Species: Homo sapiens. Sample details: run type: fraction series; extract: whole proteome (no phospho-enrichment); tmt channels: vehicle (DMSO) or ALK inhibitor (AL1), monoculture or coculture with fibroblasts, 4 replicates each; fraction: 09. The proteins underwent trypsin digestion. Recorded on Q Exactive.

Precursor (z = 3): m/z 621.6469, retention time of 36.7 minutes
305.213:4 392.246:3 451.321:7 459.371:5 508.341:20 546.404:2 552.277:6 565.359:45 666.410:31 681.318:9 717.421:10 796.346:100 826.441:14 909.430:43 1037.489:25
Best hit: [+304.2071]-SC[+57.0215]EDIQC[+57.0215]TGGK[+304.2071]
P(correct): 0.99
PTMs: a TMTpro tag on the N-terminus, carbamidomethylation on C2, carbamidomethylation on C7 and a TMTpro tag on K11
Intensity explained: 95%
Backbone bonds with an ion: 10 of 10
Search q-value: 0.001
Protein: Follistatin (FST, P19883)
Neutral mass: 1861.919 Da
Residues whose order the peaks leave open: none
Peaks accounted for: y1 (451.321), y2 (508.341), y3 (565.359), y4 (666.410), y5 (826.441), b1 (392.246), b2 (552.277), b3 (681.318), b4 (796.346), b5 (909.430), b6 (1037.489), tag ion (305.213)